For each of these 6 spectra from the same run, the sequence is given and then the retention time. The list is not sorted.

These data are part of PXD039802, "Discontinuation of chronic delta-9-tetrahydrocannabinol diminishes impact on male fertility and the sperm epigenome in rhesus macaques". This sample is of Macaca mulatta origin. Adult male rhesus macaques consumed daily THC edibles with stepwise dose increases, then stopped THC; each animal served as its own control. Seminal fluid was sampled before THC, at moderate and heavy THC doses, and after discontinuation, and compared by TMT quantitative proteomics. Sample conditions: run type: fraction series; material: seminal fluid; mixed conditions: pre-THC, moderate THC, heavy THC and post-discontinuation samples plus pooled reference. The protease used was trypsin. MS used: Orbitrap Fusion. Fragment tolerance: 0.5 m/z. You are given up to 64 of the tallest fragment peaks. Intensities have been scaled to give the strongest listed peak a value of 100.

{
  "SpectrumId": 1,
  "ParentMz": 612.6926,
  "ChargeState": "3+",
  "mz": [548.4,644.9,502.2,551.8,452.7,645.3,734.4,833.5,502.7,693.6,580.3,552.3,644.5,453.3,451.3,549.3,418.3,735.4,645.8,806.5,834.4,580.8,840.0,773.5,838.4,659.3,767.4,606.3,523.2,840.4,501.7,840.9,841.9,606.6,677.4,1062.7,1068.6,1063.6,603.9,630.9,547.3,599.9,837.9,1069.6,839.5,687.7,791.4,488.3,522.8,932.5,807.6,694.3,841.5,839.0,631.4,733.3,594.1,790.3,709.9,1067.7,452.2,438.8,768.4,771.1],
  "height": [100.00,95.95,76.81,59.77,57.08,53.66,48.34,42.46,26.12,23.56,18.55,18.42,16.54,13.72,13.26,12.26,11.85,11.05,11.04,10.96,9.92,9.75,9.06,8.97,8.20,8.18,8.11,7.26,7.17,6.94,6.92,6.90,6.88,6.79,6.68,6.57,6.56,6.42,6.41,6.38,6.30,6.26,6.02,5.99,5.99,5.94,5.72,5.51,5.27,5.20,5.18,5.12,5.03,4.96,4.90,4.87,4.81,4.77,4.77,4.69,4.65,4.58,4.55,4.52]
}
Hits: {"[TMTpro]-IYWHVVGEPK[TMTpro]": "99%"}
Fragment ions: b1 at 418.3, y1 at 451.3, y1 iso1 at 452.2, b4^2 at 452.7, b5^2 at 502.2, y2 at 548.4, y2 iso1 at 549.3, b6^2 at 551.8, b7^2 at 580.3, b8^2 at 644.9, y3-18 at 659.3, y3 at 677.4, b9^2 at 693.6, y9^2 at 709.9, y4 at 734.4, y4 iso1 at 735.4, b3 at 767.4, b3 iso1 at 768.4, y5 at 833.5, y5 iso1 at 834.4, y6 at 932.5
Recorded at 72.6 min

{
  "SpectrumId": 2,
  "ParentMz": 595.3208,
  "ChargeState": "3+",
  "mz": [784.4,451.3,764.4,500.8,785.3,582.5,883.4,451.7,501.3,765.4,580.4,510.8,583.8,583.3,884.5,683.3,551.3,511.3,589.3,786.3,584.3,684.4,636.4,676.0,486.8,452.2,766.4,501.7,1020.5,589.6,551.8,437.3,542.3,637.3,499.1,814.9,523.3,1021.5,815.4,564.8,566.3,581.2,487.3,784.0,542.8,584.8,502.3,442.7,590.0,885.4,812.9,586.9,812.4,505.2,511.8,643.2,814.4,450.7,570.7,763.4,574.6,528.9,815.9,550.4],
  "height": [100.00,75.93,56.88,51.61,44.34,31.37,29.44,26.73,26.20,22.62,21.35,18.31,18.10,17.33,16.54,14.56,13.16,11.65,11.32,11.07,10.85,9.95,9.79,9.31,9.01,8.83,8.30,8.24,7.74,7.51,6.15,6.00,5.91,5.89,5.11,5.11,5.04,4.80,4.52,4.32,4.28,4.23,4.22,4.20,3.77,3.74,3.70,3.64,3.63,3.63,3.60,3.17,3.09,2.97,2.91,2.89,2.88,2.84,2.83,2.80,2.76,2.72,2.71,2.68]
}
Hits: {"[TMTpro]-MSLQHVTTPYFR": "99%"}
Fragment ions: b5^2 at 451.3, b6^2 at 500.8, b2-18 at 505.2, y8^2 at 510.8, b2 at 523.3, b7^2 at 551.3, y4 at 582.5, parent-18^3 at 589.3, b3 at 636.4, y5 at 683.3, b4 at 764.4, b4 iso1 at 765.4, y6 at 784.4, y6 iso1 at 785.3, y7 at 883.4, y8 at 1020.5, y8 iso1 at 1021.5
Recorded at 68.8 min

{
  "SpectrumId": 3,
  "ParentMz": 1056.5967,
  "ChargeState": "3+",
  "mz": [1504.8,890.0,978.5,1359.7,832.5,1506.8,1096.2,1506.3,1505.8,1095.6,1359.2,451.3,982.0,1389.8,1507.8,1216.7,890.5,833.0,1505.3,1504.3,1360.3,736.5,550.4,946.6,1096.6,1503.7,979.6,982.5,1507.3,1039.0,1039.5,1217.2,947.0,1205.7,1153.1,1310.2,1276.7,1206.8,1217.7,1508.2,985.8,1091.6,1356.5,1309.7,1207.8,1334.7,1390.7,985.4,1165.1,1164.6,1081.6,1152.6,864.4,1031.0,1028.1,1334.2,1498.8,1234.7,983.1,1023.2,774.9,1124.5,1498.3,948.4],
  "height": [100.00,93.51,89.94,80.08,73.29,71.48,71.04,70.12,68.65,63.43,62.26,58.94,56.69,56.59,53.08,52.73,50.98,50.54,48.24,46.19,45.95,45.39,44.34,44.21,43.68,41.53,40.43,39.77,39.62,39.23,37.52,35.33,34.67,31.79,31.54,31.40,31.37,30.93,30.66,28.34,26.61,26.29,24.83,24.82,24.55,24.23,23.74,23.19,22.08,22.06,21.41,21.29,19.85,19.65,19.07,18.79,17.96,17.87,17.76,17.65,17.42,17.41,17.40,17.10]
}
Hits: {"[TMTpro]-PVSLTGK[TMTpro]QEDDLANINQWVK[TMTpro]": "99%"}
Fragment ions: y1 at 451.3, y2 at 550.4, y3 at 736.5, b9^2 at 774.9, b10^2 at 832.5, y4 at 864.4, b11^2 or y18^3 at 890.0, b12^2 at 946.6, y5 at 978.5, y5 iso1 at 979.6, b13^2 at 982.0, b14^2 at 1039.0, y6 at 1091.6, b15^2 at 1095.6, b16^2 at 1153.1, y7 at 1205.7, b17^2 at 1216.7, y8 at 1276.7, b18^2 at 1309.7, y18^2 at 1334.7, b19^2 at 1359.2, y9 at 1389.8, y9 iso1 at 1390.7, y10 at 1504.8
Recorded at 93.5 min

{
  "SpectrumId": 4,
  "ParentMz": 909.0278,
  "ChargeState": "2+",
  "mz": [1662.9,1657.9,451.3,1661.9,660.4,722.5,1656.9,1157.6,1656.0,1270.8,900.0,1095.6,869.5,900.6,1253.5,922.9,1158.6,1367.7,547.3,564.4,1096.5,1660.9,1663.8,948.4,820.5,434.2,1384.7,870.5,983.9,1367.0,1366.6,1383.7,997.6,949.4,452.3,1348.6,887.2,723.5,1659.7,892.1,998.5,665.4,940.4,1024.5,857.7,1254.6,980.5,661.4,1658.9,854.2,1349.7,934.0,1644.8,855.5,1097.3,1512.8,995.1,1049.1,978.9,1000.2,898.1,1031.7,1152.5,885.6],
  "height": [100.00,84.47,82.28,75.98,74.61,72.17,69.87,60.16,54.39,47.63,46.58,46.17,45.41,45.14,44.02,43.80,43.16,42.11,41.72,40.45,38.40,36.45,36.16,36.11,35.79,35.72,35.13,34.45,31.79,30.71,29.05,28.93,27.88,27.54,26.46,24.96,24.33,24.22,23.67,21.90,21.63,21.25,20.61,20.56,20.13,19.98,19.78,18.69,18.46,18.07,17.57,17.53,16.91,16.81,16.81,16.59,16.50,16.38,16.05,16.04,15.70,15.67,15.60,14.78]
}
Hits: {"[TMTpro]-ELLC[Carbamidomethyl]QFGTLK[TMTpro]": "99%"}
Fragment ions: b1 at 434.2, y1 at 451.3, y1 iso1 at 452.3, b2 at 547.3, y2 at 564.4, b3 at 660.4, b3 iso1 at 661.4, y3 at 665.4, y4 at 722.5, y4 iso1 at 723.5, b4 at 820.5, y5 at 869.5, parent-18^2 at 900.0, b5 at 948.4, b5 iso1 at 949.4, y6-17 at 980.5, y6 at 997.6, y6 iso1 at 998.5, b6 at 1095.6, b6 iso1 at 1096.5, b7 at 1152.5, y7 at 1157.6, y7 iso1 at 1158.6, b8 at 1253.5, b8 iso1 at 1254.6, y8 at 1270.8, b9-18 at 1348.6, b9 at 1366.6, y9 at 1383.7
Recorded at 90.8 min

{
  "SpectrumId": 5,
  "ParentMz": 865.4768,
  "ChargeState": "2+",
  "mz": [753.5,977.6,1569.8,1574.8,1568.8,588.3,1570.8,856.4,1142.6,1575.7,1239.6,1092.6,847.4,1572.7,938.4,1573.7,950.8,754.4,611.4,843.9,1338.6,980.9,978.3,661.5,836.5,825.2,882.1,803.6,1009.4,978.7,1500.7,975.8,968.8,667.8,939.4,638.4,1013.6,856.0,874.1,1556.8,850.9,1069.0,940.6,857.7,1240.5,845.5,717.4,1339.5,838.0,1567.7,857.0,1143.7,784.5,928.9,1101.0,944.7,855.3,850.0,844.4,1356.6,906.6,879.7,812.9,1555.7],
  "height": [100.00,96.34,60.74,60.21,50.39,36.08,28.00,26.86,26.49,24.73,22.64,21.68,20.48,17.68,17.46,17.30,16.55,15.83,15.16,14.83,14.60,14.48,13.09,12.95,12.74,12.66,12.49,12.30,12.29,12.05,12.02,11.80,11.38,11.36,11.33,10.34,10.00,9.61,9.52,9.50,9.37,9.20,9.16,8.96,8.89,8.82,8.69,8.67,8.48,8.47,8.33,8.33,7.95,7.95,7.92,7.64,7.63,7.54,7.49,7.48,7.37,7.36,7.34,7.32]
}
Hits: {"[TMTpro]-SVFDIFELTGAAR": "99%"}
Fragment ions: y6 at 588.3, b3 at 638.4, y7 at 717.4, b4 at 753.5, b4 iso1 at 754.4, y8-17 at 847.4, parent-18^2 at 856.4, y9 at 977.6, b6 at 1013.6, y10 at 1092.6, b7 at 1142.6, b7 iso1 at 1143.7, y11 at 1239.6, y11 iso1 at 1240.5, y12 or b9-18 at 1338.6, b9 at 1356.6, b12 at 1555.7
Recorded at 114.1 min

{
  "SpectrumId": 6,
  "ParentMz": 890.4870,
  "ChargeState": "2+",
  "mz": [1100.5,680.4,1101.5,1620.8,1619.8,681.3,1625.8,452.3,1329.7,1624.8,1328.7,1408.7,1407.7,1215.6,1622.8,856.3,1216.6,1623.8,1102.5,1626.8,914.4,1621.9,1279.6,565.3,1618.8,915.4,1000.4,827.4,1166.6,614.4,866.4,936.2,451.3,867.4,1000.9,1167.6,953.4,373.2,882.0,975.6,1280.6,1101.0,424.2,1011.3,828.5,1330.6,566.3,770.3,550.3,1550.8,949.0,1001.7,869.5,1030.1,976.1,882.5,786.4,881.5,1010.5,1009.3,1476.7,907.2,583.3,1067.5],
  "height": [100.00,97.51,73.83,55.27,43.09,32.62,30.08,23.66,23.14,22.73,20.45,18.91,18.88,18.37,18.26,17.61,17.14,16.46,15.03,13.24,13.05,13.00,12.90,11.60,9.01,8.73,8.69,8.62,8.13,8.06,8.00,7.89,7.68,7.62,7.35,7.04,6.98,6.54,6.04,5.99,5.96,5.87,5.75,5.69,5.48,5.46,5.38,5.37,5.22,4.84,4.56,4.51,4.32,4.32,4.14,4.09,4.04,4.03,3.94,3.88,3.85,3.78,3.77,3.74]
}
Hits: {"[TMTpro]-FLDWSGGVLQPTR": "99%"}
Fragment ions: y3 at 373.2, a1 at 424.2, b1 at 452.3, b2 at 565.3, b2 iso1 at 566.3, y5 at 614.4, b3 at 680.4, b3 iso1 at 681.3, y7 at 770.3, y8 at 827.4, y8 iso1 at 828.5, b4 at 866.4, parent-18^2 at 881.5, y9 at 914.4, y9 iso1 at 915.4, b5 at 953.4, b6 at 1010.5, b7 at 1067.5, y10 at 1100.5, b8 at 1166.6, b8 iso1 at 1167.6, y11 at 1215.6, y11 iso1 at 1216.6, b9 at 1279.6, b9 iso1 at 1280.6, y12 at 1328.7, b10 at 1407.7, b10 iso1 at 1408.7, a11 at 1476.7
Recorded at 99.0 min